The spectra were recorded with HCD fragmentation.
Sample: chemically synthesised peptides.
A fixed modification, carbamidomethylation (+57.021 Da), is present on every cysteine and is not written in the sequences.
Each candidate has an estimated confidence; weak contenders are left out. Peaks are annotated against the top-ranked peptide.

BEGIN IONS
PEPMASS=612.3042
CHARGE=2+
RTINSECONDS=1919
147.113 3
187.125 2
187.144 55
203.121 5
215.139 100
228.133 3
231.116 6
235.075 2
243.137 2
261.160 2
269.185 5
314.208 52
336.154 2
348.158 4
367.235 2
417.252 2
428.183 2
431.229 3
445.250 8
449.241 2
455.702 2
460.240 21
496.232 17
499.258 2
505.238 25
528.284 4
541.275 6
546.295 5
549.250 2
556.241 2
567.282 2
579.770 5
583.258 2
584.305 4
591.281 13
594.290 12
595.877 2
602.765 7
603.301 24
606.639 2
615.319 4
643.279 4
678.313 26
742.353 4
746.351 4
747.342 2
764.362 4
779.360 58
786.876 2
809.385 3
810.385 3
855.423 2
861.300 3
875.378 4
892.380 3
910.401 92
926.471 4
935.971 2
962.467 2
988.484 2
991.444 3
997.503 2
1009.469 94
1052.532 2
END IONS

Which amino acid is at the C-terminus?
Lysine, written K.

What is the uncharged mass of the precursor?
It is 1222.594 Da, since (m/z − 1.00728) × 2 gives that value.

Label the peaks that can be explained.
147.113 = y1 +K, 460.240 = y4 +PSE, 591.281 = y5 +M, 678.313 = y6 +S, 779.360 = y7 +T, 910.401 = y8 +M, 455.702 = y8++, 1009.469 = y9 +V, 505.238 = y9++, 215.139 = b2 +TL, 314.208 = b3 +V, 445.250 = b4 +M, 546.295 = b5 +T, 764.362 = b7 +SM, 496.232 = y9-H2O++, 528.284 = b5-H2O, 615.319 = b6-H2O, 746.351 = b7-H2O, 187.144 = a2, 417.252 = a4, 603.301 = precursor-H2O++, 203.121 = int VM-CO, 231.116 = int VM

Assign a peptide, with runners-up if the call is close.
TLVMTSMPSEK
Estimated probability: 99%

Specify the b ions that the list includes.
b2, b3, b4, b5 and b7.

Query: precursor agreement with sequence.
Calculation gives m/z 612.3041, hence an error of +0.1 ppm.

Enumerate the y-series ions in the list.
y1, y4, y5, y6, y7, y8 and y9.